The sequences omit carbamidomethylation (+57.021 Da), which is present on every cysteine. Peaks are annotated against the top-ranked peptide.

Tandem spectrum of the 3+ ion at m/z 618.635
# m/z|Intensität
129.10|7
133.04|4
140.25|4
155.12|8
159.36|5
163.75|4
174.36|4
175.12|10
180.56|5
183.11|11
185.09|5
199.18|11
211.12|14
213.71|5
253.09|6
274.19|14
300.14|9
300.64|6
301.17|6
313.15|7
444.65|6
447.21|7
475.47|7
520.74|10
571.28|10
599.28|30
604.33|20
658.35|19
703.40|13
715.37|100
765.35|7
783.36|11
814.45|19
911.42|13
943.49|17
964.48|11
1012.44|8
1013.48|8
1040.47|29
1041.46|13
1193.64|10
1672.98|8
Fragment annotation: 175.12: y1 +R | 274.19: y2 +V | 301.17: y5^2 +PTE | 658.35: y6 +G | 715.37: y7 +G | 814.45: y8 +V | 943.49: y9 +E | 765.35: y14^2 | 599.28: b5 | 300.14: b5^2 | 783.36: b7 +PS | 911.42: b8 +Q | 1040.47: b9 +E | 520.74: b9^2 | 571.28: y11-NH3^2 | 211.12: b2-NH3 | 447.21: b8-H2O^2 | 185.09: PS internal | 313.15: PSQ internal
Putative peptide: ARPNCPSQEVGGPTEVR (confidence 0.99)
Molecular formula: C75H124N26O27S | Monoisotopic mass: 1852.8850 Da | Share of listed intensity explained: 65% | Cleavages seen: 10 of 16 | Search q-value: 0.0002 | Neutral mass: 1852.883 Da | Residues the ladder does not order: A1-P3, N4-C5, P6-S7, P13-E15

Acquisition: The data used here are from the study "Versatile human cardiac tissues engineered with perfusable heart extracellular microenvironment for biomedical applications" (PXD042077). The origin of the sample is Sus scrofa domesticus. Experimental condition: material: decellularized heart extracellular matrix hydrogel. The protein sample was treated with trypsin for digestion. MS instrument: Q Exactive HF | fragmentation: HCD.